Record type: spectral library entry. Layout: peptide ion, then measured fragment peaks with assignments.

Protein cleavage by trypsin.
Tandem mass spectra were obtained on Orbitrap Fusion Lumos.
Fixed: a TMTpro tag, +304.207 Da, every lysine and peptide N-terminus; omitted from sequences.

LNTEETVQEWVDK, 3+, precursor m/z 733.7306
213.09	122	?
226.82	859	?
230.17	182	?
233.18	126	?
258.11	210	internal-QE
305.21	249	whole tag
323.23	165	?
372.71	143	?
388.29	154	?
418.30	215	b1
451.32	948	y1
487.76	287	?
496.77	180	?
532.34	209	b2
537.29	111	?
555.85	102	?
564.31	141	?
566.35	999	y2
588.38	130	?
615.38	104	b3-H2O
633.39	319	b3
660.92	185	?
663.38	314	?
665.41	551	y3
669.39	154	?
675.35	104	?
712.76	251	?
756.96	111	?
762.43	437	b4
797.40	343	?
798.42	182	?
851.49	269	y4
891.47	366	b5
896.47	204	?
974.51	343	b6-H2O
992.52	345	b6
1020.06	145	?
1073.58	125	b7-H2O
1091.59	257	b7
1348.69	121	b9
Probability correct: 0.99

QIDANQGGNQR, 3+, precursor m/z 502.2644
175.12	66	y1
203.14	35	?
226.82	61	?
229.12	69	internal-ID
243.11	39	internal-NQ
251.17	60	?
286.15	63	y2-NH3
303.18	41	y2
305.22	52	whole tag
321.16	79	?
322.24	63	?
331.20	32	?
361.65	35	?
369.67	77	?
400.19	43	y3-NH3
405.28	109	a1
417.22	50	y3
432.27	41	?
433.27	999	b1
457.21	31	y4-NH3
474.24	172	y4
514.24	34	y5-NH3
518.36	33	a2
529.33	75	b2-NH3
531.26	623	y5
546.36	210	b2
642.30	152	y6-NH3
659.32	184	y6
661.39	552	b3
704.43	38	a4
732.42	176	b4
739.31	73	?
756.34	65	y7-NH3
773.36	109	y7
810.35	73	?
827.38	58	y8-NH3
844.40	39	y8
846.47	68	b5
925.38	63	?
942.41	35	y9-NH3
Probability correct: 0.99

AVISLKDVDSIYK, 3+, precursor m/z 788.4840
226.82	663	?
230.17	195	?
233.18	152	?
305.21	226	whole tag
376.25	384	b1
387.25	154	?
415.75	350	?
451.32	668	y1
465.29	452	?
475.32	406	b2
500.81	359	?
538.35	308	?
588.40	263	b3
603.38	197	?
610.92	121	b6++
614.38	427	y2
652.39	546	?
668.43	326	b7++
716.47	185	?
765.48	626	?
775.48	470	b9++
814.50	335	y4
819.00	165	b10++
829.51	120	?
830.51	582	?
864.56	146	?
875.54	164	b11++
929.58	326	?
994.60	215	y12++
1000.61	417	?
1028.60	122	y6
1101.65	999	?
1104.66	511	?
1113.70	174	?
1414.79	176	?
1415.78	182	?
2041.16	323	?
2043.16	211	?
2053.21	131	?
2055.21	131	?
Probability correct: 0.99

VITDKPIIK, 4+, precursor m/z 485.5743
120.08	66	?
183.15	204	internal-PI-CO
211.14	85	internal-PI
217.08	36	internal-TD
226.82	72	?
230.17	43	?
300.71	52	?
305.21	363	whole tag
376.29	59	a1
387.77	43	y4++
388.29	362	?
390.30	25	?
403.28	26	?
404.28	444	b1
405.31	36	?
418.30	150	?
451.32	543	y1
474.27	70	?
476.28	81	?
517.37	342	b2
548.33	56	internal-DK
564.40	603	y2
569.38	155	?
582.87	83	?
583.37	999	b5++
600.40	54	b3-H2O
603.31	49	?
618.41	39	b3
645.43	28	?
649.38	56	internal-TDK
674.45	44	?
677.49	112	y3
681.43	38	?
688.44	48	b7++
733.44	223	b4
738.37	65	?
750.47	70	?
774.54	86	y4
1004.61	37	?
1010.62	35	?
Probability correct: 0.99

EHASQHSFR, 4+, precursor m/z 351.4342
110.07	999	imm(H)
175.12	94	y1
207.11	104	?
209.10	44	internal-HA
221.10	86	?
226.81	174	?
226.83	195	?
249.10	54	?
272.17	67	?
273.64	98	y4++
277.16	44	b2-H2O++
286.16	333	b2++
305.22	94	whole tag
321.68	137	b3++
322.19	171	y2
323.83	81	y8+++
329.16	70	y5-NH3++
354.66	62	?
356.19	101	b4-H2O++
365.20	90	b4++
406.26	155	a1
409.19	53	?
409.22	623	y3
409.25	58	?
416.71	49	y7++
429.22	61	b5++
434.26	525	b1
477.02	62	?
497.17	42	?
528.27	92	y4-H2O
546.28	211	y4
571.32	72	b2
641.36	43	?
657.32	56	y5-NH3
674.33	59	y5
832.41	61	y7
924.37	42	?
Probability correct: 0.99